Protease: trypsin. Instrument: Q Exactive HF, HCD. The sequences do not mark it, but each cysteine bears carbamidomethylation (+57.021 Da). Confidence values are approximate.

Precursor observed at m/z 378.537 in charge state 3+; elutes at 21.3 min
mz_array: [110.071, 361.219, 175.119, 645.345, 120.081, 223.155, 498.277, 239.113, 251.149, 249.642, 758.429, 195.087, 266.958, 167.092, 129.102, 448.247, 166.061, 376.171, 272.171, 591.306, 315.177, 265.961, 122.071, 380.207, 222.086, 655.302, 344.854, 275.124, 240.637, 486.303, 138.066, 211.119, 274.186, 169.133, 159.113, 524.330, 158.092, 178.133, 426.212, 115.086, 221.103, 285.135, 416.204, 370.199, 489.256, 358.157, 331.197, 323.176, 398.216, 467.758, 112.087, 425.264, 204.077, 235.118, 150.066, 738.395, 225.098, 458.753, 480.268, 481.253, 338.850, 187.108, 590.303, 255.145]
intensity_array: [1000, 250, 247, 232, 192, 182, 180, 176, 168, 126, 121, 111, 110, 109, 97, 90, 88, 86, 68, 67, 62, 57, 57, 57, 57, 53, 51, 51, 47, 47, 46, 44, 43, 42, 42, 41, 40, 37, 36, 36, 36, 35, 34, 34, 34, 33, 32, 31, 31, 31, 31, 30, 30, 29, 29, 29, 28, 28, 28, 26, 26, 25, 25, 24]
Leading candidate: THHLFHSVR
P(correct): 0.99
Competing matches: none in contention
Formula: C51H76N18O12
Theoretical neutral mass: 1132.5890 Da
Backbone bonds with an ion: 8 of 8
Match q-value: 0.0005
Observed mass: 1132.589 Da
Residues whose order the peaks leave open: none
Matched peaks: immonium H at 110.07 | immonium R-NH3 at 112.09 | immonium F at 120.08 | y1-NH3+ at 158.09 | SV-CO internal at 159.11 | y1+ at 175.12 | SV internal at 187.11 | a2+ at 211.12 | b2-H2O+ at 221.10 | HL-CO internal at 223.16 | HS internal at 225.10 | b2+ at 239.11 | y4-H2O++ at 240.64 | y4++ at 249.64 | HL internal at 251.15 | y2+ at 274.19 | HH internal at 275.12 | FH internal at 285.14 | y5++ at 323.18 | y8+++ at 344.85 | b3-H2O+ at 358.16 | y3+ at 361.22 | b3+ at 376.17 | HLF internal at 398.22 | y7++ at 448.25 | y4-H2O+ at 480.27 | y4-NH3+ at 481.25 | b4+ at 489.26 | y4+ at 498.28 | y5+ at 645.35 | y6+ at 758.43